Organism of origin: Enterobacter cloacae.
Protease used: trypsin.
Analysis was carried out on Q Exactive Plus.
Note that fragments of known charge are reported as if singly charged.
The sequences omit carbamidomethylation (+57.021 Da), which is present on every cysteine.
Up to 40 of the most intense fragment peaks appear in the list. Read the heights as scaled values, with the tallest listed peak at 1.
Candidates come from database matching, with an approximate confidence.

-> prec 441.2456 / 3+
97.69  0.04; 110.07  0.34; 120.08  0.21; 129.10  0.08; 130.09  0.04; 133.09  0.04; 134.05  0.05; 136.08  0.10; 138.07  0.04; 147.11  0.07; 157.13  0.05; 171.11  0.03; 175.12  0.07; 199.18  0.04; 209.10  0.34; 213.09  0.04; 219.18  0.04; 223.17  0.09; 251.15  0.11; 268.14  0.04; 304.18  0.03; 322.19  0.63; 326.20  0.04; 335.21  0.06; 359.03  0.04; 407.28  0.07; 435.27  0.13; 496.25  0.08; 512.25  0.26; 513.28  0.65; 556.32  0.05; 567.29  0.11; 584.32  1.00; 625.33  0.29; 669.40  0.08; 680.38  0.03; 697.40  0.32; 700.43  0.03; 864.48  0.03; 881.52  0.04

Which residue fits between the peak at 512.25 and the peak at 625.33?
Observed difference: 113.08. Matching residue: leucine or isoleucine (L/I). Residue mass: 113.08.

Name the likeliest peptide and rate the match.
1. QRLDALLAHLGD	very strong, 99%

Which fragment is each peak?
b5 584.32, b4 513.28, int. LAH 322.19, Imm-H 110.07, int. AH 209.10, b6 697.40, y6 625.33, y5 512.25, int. LLAH 435.27, int. HL 251.15, b5-NH3 567.29, a6 669.40, b4-NH3 496.25, y1 134.05, a5 556.32, b8 881.52, b2-NH3 268.14, b6-NH3 680.38, int. LG 171.11

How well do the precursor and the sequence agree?
A theoretical m/z of 441.2456 puts the error at 0.0 ppm.

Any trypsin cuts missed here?
Yes: after R2 (1 in all).